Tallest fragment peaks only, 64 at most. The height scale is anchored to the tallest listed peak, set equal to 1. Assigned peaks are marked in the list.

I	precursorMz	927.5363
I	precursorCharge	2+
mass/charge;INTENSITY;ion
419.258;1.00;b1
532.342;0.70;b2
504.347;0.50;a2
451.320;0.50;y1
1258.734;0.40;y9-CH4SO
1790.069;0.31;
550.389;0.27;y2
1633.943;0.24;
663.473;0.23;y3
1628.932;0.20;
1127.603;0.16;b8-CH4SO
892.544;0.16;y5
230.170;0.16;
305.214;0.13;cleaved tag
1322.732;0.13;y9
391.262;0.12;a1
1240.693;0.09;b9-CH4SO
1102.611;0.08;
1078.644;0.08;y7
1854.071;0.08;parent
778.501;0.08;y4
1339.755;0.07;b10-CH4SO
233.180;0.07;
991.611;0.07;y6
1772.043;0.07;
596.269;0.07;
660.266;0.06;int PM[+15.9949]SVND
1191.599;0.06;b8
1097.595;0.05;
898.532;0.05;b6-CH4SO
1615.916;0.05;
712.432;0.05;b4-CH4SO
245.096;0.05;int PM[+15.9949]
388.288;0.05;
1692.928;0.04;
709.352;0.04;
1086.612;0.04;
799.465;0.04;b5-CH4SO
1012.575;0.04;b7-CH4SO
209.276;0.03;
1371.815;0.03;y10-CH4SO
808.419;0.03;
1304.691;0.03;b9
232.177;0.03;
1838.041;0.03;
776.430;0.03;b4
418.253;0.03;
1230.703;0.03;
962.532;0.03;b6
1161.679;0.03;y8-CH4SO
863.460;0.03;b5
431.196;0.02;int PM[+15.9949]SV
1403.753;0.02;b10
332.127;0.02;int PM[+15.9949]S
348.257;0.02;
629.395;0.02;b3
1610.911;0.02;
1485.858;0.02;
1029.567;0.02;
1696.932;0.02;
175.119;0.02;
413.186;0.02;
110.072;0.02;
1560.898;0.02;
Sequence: [+304.2071]-NIPM[+15.9949]SVNDIVK[+304.2071], secure, 98%
Modified residues: a TMTpro tag on the N-terminus, oxidation on M4 and a TMTpro tag on K11
Elemental formula: C69[13C]14H142N16[15N]4O24S
Theoretical neutral mass: 1853.0578 Da
Intensity explained: 74%
Precursor neutral mass: 1853.058 Da

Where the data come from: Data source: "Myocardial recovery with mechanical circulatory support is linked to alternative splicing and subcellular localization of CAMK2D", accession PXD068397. Sample origin: Homo sapiens. The digestion used trypsin. The instrument used was Q Exactive HF-X. Processing: isotope clusters collapsed and converted to charge 1; other peaks left as measured.